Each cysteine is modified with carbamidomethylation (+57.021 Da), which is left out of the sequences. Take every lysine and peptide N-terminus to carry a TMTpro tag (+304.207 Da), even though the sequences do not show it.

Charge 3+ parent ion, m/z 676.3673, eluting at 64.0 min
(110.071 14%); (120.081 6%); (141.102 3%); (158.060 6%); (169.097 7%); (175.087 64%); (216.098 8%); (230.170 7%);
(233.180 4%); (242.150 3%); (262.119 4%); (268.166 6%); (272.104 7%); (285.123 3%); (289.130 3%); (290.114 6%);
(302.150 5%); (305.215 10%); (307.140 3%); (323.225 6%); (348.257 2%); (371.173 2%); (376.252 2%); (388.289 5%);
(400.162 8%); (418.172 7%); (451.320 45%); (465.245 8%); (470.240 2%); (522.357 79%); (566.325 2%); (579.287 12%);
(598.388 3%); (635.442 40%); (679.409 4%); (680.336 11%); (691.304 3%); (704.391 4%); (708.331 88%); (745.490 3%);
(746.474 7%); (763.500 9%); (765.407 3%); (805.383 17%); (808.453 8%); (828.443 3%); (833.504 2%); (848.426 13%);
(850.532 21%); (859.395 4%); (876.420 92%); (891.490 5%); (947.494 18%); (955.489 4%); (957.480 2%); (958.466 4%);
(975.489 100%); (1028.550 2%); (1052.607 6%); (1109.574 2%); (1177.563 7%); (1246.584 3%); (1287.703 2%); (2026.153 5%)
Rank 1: CNEPAVW[Oxidation]SQLAK, 90%
Elemental formula: C77[13C]14H145N19[15N]4O26S
Monoisotopic mass: 2026.0803 Da
Cleavages seen: 11 of 11
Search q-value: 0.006
Species: Rattus norvegicus
Observed mass: 2026.080 Da
Stretches of unproven order: none
Identified fragments: y1 at 451.320 | y2 at 522.357 | y3 at 635.442 | y4 at 763.500 | y5 at 850.532 | y6 at 1052.607 | b1 at 465.245 | b2 at 579.287 | b3 at 708.331 | b4 at 805.383 | b5 at 876.420 | b6 at 975.489 | b7 at 1177.563 | y4-H2O at 745.490 | y4-NH3 at 746.474 | y5-NH3 at 833.504 | b3-NH3 at 691.304 | b5-NH3 at 859.395 | b6-H2O at 957.480 | b6-NH3 at 958.466 | b8-H2O at 1246.584 | a3 at 680.336 | a5 at 848.426 | a6 at 947.494 | internal PA-CO at 141.102 | internal PA at 169.097 | internal SQ at 216.098 | internal QL at 242.150 | internal W[Oxidation]S-CO at 262.119 | internal PAV at 268.166 | internal W[Oxidation]S-H2O at 272.104 | internal W[Oxidation]S at 290.114 | internal VW[Oxidation] at 302.150 | internal W[Oxidation]SQ-H2O at 400.162 | internal W[Oxidation]SQ at 418.172 | internal PAVW[Oxidation] at 470.240 | cleaved tag at 305.215

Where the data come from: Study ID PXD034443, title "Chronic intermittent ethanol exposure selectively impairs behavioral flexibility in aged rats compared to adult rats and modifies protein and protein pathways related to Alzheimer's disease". The material is from Rattus norvegicus. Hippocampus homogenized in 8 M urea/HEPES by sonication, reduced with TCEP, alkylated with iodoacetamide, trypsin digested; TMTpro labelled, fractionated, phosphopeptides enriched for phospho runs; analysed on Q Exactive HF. The proteins underwent trypsin digestion. Acquisition was done on Q Exactive HF.